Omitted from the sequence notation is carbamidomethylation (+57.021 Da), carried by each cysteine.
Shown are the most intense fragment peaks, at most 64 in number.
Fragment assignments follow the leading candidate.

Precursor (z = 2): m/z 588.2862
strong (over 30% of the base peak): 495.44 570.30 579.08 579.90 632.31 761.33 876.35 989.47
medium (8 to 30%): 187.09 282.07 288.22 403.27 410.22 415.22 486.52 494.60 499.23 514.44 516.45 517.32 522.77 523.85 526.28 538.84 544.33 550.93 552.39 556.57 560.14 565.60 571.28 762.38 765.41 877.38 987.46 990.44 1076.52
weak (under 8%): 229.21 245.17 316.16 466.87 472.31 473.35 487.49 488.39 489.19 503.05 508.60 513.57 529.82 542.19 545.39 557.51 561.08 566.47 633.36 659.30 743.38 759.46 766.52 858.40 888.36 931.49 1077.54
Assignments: 187.09 b2 | 288.22 y2 | 403.27 y3 | 415.22 b4 | 495.44 y8(2+) | 499.23 y4-H2O | 517.32 y4 | 522.77 b9(2+) | 526.28 b5-H2O | 538.84 y9(2+) | 544.33 b5 | 545.39 b5 iso1 | 579.08 p-H2O(2+) | 632.31 y5 | 633.36 y5 iso1 | 659.30 b6 | 743.38 y6-H2O | 761.33 y6 | 762.38 y6 iso1 | 858.40 y7-H2O | 876.35 y7 | 877.38 y7 iso1 | 888.36 b8 | 989.47 y8 | 990.44 y8 iso1 | 1076.52 y9 | 1077.54 y9 iso1
Peptide call: VSLDEDNDRL
Match confidence: 99%
PTMs: none
Chemical formula: C47H78N14O21
Monoisotopic mass: 1174.5466 Da
Mass error: +9.6 ppm
Bonds covered: 9 of 9
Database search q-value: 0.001
Measured neutral mass: 1174.558 Da
Specificity: one end was not made by the enzyme
Order not fixed by the main ion series: none

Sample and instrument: The sample: run type: standard; material: synthetic tryptic peptide pool. Instrument and fragmentation method: Orbitrap Fusion ETD, CID. Low-resolution MS/MS; allow 0.5 m/z on fragment masses. These are synthetic peptides, not a digest.